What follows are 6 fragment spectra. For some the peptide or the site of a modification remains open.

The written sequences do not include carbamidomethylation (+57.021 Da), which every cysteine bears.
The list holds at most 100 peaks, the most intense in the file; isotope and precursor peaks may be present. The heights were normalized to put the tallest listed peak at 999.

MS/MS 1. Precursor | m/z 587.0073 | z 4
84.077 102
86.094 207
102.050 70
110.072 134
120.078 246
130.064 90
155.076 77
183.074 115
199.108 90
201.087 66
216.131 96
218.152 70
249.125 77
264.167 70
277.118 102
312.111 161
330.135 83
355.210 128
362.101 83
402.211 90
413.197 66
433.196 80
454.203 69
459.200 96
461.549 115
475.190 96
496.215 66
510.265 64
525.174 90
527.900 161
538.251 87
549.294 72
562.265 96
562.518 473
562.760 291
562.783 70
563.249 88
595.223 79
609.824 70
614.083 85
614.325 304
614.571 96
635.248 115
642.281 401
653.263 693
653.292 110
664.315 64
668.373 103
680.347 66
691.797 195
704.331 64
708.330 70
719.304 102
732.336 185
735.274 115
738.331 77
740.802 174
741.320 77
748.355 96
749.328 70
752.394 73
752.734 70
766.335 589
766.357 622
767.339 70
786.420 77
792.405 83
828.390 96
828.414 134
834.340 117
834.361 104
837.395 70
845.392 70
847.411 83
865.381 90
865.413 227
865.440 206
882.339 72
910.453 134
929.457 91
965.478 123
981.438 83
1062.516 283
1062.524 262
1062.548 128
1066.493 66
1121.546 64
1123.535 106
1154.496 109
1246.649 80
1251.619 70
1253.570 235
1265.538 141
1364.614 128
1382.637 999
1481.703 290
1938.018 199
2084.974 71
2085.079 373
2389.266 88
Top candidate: KYDMDLVVCGHHQDFWS(ph)K (99%)
PTMs: phosphorylation on S17; Chemical formula: C101H146N27O32PS2; Explained intensity: 32%; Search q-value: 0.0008; Observed mass: 2344.000 Da
Annotation: 86.094 (immonium L/I), 110.072 (immonium H), 216.131 (y2-H3PO4), 264.167 (a2), 362.101 (internal DMD), 402.211 (y3-H3PO4), 475.190 (internal DMDL), 549.294 (y4-H3PO4), 562.265 (y9-H3PO4++), 562.518 (precursor-H3PO4++++), 562.760 (b9++), 635.248 (b5-H2O), 642.281 (y10-H3PO4++), 653.263 (b5), 664.315 (y5-H3PO4), 691.797 (y11-H3PO4++), 740.802 (y11++), 749.328 (b6-NH3), 766.335 (b6), 767.339 (b6 13C), 847.411 (b7-H2O), 865.413 (b7), 1066.493 (y8-H3PO4), 1481.703 (y12-H3PO4)

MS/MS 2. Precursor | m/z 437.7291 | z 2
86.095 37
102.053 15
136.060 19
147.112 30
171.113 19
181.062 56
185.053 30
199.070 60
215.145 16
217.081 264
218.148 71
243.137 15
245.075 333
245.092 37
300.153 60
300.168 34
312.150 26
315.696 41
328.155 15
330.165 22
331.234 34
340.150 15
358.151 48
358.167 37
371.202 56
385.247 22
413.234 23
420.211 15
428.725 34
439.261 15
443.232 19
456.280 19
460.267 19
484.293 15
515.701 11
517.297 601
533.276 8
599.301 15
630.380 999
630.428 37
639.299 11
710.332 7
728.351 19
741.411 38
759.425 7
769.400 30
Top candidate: DELGEIAK (99%)
PTMs: none; Chemical formula: C37H63N9O15; Explained intensity: 81%; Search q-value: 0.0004; Observed mass: 873.444 Da
Annotation: 86.095 (immonium L/I), 102.053 (immonium E), 147.112 (y1), 171.113 (internal LG), 217.081 (a2), 218.148 (y2), 245.075 (b2), 300.153 (internal ELG), 315.696 (y6++), 330.165 (a3), 331.234 (y3), 340.150 (b3-H2O), 358.167 (b3), 428.725 (precursor-H2O++), 460.267 (y4), 517.297 (y5), 630.380 (y6), 639.299 (b6-H2O), 710.332 (b7-H2O), 728.351 (b7), 741.411 (y7-H2O), 759.425 (y7)

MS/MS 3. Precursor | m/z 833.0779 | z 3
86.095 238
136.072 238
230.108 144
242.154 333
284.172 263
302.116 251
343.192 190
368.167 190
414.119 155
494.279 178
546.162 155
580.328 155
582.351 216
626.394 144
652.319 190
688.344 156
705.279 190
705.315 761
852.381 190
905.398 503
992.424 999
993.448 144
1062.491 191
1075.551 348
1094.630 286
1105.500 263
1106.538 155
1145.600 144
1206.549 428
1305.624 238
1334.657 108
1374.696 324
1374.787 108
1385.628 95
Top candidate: LQTLGLT(ph)QGTVVTISAEGEDEQK (45%) / LQTLGLTQGT(ph)VVTISAEGEDEQK (35%) / LQT(ph)LGLTQGTVVTISAEGEDEQK (10%)
Observed mass: 2496.212 Da
Annotation for the first candidate: 86.095 (immonium L/I), 242.154 (b2), 343.192 (b3), 626.394 (b6), 705.315 (y6), 905.398 (y8), 992.424 (y9), 1094.630 (b11-H3PO4), 1105.500 (y10), 1206.549 (y11), 1305.624 (y12), 1374.696 (b13-H2O)

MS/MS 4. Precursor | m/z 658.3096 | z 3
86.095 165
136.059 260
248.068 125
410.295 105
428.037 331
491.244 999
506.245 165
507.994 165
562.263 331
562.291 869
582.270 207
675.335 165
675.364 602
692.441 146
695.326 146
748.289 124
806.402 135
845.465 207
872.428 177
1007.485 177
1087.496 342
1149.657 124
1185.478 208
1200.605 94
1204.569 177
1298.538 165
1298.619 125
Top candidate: VFMQPAS(ph)EGTGIIAGGAMR (70%) / VFMQPASEGT(ph)GIIAGGAMR (20%)
Observed mass: 1971.907 Da
Annotation for the first candidate: 86.095 (immonium L/I), 491.244 (y5), 506.245 (b4), 562.291 (y6), 675.364 (y7), 845.465 (y9), 1087.496 (b11-H3PO4), 1185.478 (b11), 1298.538 (b12)

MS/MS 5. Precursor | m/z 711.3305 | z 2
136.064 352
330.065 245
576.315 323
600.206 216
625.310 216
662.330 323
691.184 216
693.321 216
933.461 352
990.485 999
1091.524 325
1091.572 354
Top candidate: GDGTTGEDITSNVR (90%)
PTMs: none; Chemical formula: C55H92N18O26; Explained intensity: 54%; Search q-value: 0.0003; Observed mass: 1420.646 Da
Annotation: 576.315 (y5), 625.310 (y12++), 933.461 (y8), 990.485 (y9), 1091.524 (y10)

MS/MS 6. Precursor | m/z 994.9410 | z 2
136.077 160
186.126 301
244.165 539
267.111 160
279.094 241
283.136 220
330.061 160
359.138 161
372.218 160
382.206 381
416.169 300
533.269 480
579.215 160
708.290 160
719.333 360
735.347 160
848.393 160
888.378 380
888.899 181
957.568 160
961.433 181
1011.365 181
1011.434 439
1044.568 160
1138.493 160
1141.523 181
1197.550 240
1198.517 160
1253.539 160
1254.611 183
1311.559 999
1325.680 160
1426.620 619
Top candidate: NVSVYDGGWYEWSSDPK (90%)
PTMs: none; Chemical formula: C91H121N21O30; Explained intensity: 42%; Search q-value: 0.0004; Observed mass: 1987.867 Da
Annotation: 136.077 (immonium Y), 244.165 (y2), 279.094 (internal YD), 283.136 (b3-H2O), 382.206 (b4-H2O), 719.333 (y6), 888.378 (y15++), 1011.434 (y8), 1311.559 (y11)

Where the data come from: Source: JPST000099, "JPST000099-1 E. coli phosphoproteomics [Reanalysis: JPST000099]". Sampled organism(s): Escherichia coli. The protein sample was treated with trypsin for digestion. MS instrument: TripleTOF 5600.